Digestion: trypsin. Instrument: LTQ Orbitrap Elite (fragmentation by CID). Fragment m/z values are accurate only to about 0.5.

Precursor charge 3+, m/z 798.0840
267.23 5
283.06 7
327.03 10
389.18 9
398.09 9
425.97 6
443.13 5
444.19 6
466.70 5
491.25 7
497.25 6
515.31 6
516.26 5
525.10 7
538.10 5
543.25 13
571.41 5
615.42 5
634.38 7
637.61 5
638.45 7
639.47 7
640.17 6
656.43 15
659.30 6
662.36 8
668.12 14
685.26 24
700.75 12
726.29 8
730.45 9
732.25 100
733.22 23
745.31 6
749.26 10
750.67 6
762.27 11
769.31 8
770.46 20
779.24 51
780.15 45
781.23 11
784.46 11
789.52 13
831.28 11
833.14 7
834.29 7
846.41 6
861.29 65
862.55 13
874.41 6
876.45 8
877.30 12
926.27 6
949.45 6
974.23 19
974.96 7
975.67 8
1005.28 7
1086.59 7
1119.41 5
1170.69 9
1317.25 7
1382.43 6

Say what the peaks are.
389.18 is y4, 732.25 is y7 +PM[Oxidation]V, 861.29 is y8 +E, 974.23 is y9 +I, 662.36 is y12(2+) +TFT, 974.96 is y18(2+), 444.19 is b4, 543.25 is b5 +V, 656.43 is b6 +L, 784.46 is b7 +K, 1170.69 is b11, 659.30 is b12(2+) +F, 831.28 is b15(2+) +TIE, 327.03 is b3-H2O, 638.45 is b6-H2O, 700.75 is b13-H2O(2+), 733.22 is y7 M+1

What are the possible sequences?
1) ETNVVLKPGMTFTIEPM[Oxidation]VNAGK 99%

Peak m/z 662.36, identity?
m/z: 662.36 | Ion: y12(2+) | Description: the last 12 residues (TFTIEPMVNAGK), charge 2+

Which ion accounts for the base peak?
The peak at m/z 732.25 comes from y7, that is, the last 7 residues (PMVNAGK), charge 1+.

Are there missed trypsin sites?
No site was missed.